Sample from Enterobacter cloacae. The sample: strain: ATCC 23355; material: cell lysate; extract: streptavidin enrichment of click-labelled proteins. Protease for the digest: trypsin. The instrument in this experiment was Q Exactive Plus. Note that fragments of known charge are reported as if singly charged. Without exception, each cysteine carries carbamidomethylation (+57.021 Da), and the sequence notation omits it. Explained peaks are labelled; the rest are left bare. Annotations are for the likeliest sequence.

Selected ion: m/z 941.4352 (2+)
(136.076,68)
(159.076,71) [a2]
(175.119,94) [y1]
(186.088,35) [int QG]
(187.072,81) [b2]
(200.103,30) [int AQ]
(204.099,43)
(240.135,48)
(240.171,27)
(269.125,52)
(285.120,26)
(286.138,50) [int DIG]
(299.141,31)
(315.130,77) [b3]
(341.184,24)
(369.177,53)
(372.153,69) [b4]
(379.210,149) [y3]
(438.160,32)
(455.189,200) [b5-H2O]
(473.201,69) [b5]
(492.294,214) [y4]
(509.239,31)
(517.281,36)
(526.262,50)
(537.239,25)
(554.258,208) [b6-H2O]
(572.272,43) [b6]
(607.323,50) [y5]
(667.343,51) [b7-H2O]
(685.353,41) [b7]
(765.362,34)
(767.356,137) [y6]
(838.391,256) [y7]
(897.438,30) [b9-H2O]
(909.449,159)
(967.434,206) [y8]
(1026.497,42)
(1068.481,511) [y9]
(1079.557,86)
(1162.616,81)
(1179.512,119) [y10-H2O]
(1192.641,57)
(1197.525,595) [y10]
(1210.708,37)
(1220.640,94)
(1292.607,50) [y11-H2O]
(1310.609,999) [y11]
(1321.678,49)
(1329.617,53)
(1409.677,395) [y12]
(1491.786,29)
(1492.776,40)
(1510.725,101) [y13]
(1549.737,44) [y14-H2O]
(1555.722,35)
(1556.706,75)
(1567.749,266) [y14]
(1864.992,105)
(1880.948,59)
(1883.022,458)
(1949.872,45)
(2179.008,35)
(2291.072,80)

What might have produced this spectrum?
DAQGTVLETEACDIGFR
How sure: 99%
Also possible: none found

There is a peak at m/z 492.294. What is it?
Ion y4 is the peak at m/z 492.294: the last 4 residues (IGFR), charge 1+.

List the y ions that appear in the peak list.
y1, y3, y4, y5, y6, y7, y8, y9, y10, y11, y12, y13 and y14.

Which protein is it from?
Beta-galactosidase (lacZ, A0A7H8UJY5), residues 319 to 335.

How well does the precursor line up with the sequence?
The error is -0.8 ppm, given a calculated m/z of 941.4360.